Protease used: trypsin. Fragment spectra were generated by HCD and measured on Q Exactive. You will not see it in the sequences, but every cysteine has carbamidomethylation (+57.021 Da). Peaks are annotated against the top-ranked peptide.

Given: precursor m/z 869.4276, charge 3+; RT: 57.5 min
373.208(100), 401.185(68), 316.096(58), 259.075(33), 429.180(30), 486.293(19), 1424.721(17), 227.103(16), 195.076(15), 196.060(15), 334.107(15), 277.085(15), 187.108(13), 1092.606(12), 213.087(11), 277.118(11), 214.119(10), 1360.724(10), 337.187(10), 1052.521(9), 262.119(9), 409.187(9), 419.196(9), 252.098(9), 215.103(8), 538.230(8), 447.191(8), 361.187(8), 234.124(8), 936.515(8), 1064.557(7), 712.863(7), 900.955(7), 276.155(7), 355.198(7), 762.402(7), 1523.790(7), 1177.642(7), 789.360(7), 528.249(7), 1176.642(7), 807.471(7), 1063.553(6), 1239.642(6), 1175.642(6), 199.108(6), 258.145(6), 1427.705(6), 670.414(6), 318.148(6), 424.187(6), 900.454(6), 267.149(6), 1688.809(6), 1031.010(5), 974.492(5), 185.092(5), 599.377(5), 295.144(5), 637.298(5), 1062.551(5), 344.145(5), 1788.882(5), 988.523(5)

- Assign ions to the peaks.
  187.108 is y3²⁺, 199.108 is PE-CO internal, 213.087 is b2-CH4SO, 214.119 is VN internal, 227.103 is PE internal, 234.124 is NF-CO internal, 258.145 is y2-H2O, 259.075 is b2-H2O, 262.119 is NF internal, 267.149 is FF-CO internal, 276.155 is y2, 277.085 is b2, 277.118 is FE internal, 295.144 is FF internal, 316.096 is b3-H2O, 318.148 is M[Oxidation]GI internal, 334.107 is b3, 355.198 is y3-H2O, 361.187 is VNF internal, 373.208 is y3, 409.187 is NFF internal, 419.196 is a4, 424.187 is FFE internal, 429.180 is b4-H2O, 447.191 is b4, 486.293 is y4, 528.249 is b5-H2O, 538.230 is NFFE internal, 599.377 is y5, 670.414 is y6, 712.863 is y13²⁺, 762.402 is y14²⁺, 789.360 is b7-H2O, 807.471 is y7, 900.454 is y16²⁺, 900.955 is y16²⁺ 13C, 936.515 is y8, 1031.010 is y18²⁺, 1092.606 is y10, 1175.642 is y11-CH4SO, 1176.642 is y11-CH4SO 13C, 1177.642 is y11-CH4SO 13C2, 1239.642 is y11, 1360.724 is y13-CH4SO, 1424.721 is y13, 1523.790 is y14

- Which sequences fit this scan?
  {"EM[Oxidation]GIVNFFEVGQM[Oxidation]GVEHALLPEK": "99%"}

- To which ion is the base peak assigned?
  Assignment for m/z 373.208: y3, i.e. the last 3 residues (PEK), charge 1+.